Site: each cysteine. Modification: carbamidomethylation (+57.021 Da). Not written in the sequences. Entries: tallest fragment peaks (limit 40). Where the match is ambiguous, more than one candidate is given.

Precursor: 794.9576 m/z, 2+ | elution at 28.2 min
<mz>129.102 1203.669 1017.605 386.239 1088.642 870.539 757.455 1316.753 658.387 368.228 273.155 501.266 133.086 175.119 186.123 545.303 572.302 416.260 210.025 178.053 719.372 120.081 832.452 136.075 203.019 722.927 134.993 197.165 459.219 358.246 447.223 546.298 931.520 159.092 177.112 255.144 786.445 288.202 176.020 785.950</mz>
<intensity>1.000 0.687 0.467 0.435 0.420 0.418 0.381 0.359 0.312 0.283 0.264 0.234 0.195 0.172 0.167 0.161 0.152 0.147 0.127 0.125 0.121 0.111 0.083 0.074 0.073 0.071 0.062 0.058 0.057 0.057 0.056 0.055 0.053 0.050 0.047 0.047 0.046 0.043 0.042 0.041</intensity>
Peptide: SGKLDAFLVLEQLR
Conf.: very strong
Chemical formula: C72H121N19O21
Theoretical neutral mass: 1587.8984 Da
Precursor error: +1.4 ppm
Bonds covered: 12 of 13
Protein's organism: Mus musculus
Measured neutral mass: 1587.901 Da
Stretches of unproven order: S1-G2
Matched peaks: 175.119 [y1]; 288.202 [y2]; 416.260 [y3]; 545.303 [y4]; 658.387 [y5]; 757.455 [y6]; 870.539 [y7]; 1017.605 [y8]; 1088.642 [y9]; 1203.669 [y10]; 1316.753 [y11]; 722.927 [y12^2]; 273.155 [b3]; 386.239 [b4]; 501.266 [b5]; 572.302 [b6]; 719.372 [b7]; 832.452 [b8]; 931.520 [b9]; 255.144 [b3-H2O]; 368.228 [b4-H2O]; 358.246 [a4]; 785.950 [p-H2O^2]; 786.445 [p-NH3^2]; 186.123 [int. GK]; 447.223 [int. LDAF]; 120.081 [Imm-F]

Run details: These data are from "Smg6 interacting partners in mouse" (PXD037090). The sample analysed here came from Mus musculus. Conditions of this sample: material: testis lysate; treatment: immunoprecipitation with anti-SMG7. Enzyme used for proteolysis: trypsin. MS instrument: LTQ Orbitrap Elite | fragmentation: HCD.